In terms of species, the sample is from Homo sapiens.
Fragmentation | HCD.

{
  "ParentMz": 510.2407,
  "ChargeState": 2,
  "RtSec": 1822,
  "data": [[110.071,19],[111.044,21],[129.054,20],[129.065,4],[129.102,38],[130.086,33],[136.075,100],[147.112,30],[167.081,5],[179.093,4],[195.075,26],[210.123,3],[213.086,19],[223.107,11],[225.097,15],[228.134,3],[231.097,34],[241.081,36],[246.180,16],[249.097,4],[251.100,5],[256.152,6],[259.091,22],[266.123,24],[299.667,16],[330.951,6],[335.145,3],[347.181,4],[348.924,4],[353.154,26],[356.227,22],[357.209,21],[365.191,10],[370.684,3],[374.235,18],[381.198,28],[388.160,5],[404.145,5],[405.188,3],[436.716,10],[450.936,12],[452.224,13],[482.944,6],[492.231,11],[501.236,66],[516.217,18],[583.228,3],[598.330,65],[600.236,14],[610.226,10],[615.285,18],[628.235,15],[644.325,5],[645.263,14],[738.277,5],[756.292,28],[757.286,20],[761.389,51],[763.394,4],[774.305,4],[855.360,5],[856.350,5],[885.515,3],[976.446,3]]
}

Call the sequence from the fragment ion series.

The precursor is at m/z 510.2407, its charge is 2+, and its neutral mass is 1018.467 Da.

From the C-terminus, the y series, with water plus one proton (19.018) as its origin:
y1 147.112: +128.094 = K
y2 246.180: +99.068 = V
y3 374.235: +128.055 = Q
y5 598.330: +224.095 = a gap that could be H + S
y6 761.389: +163.059 = Y
Interval from the last y ion to the full peptide (MH+): 258.09 = possibly E + E

b fragments, read from the N-terminus, starting with one proton (1.007):
b2 259.091: +258.084 = possibly E + E
b ion 774.305: +515.214 = residues not identified by this step
Subtract the last b ion from the whole peptide (MH+, less water): 227.16 = a gap that could be K + V

So far the sequence reads [gap 258.084]Y[gap 224.095]QVK, with masses in place of the unread parts.

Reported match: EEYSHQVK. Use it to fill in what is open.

258.084 Da is EE, whose residues add up to 258.085.
224.095 Da is SH, whose residues add up to 224.091.
Total: 1018.472 Da calculated, 1018.467 Da from the precursor.

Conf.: 99%
Explained peaks: imm Y 136.075 | parent-H2O++ 501.236 | y5+ 598.330 | y6+ 761.389 | y1-H2O+ 129.102 | b2-H2O+ 241.081 | a2+ 231.097 | y1-NH3+ 130.086 | y1+ 147.112 | b6-H2O+ 756.292 | y6++ 381.198 | int(SHQ) 353.154 | int(HQ) 266.123 | y3-H2O+ 356.227 | b2+ 259.091 | y3-NH3+ 357.209 | imm H 110.071 | int(YSHQ) 516.217 | y3+ 374.235 | y5++ 299.667 | y2+ 246.180 | int(SH) 225.097 | b5-H2O+ 628.235 | int(SHQV) 452.224 | int(YS-CO) 223.107 | y7-H2O++ 436.716 | int(HQV) 365.191 | y4++ 256.152 | b7-NH3+ 856.350 | b7-H2O+ 855.360 | int(YSH) 388.160 | int(YS) 251.100 | b3-H2O+ 404.145 | b6+ 774.305 | int(SHQ-H2O) 335.145 | int(QV) 228.134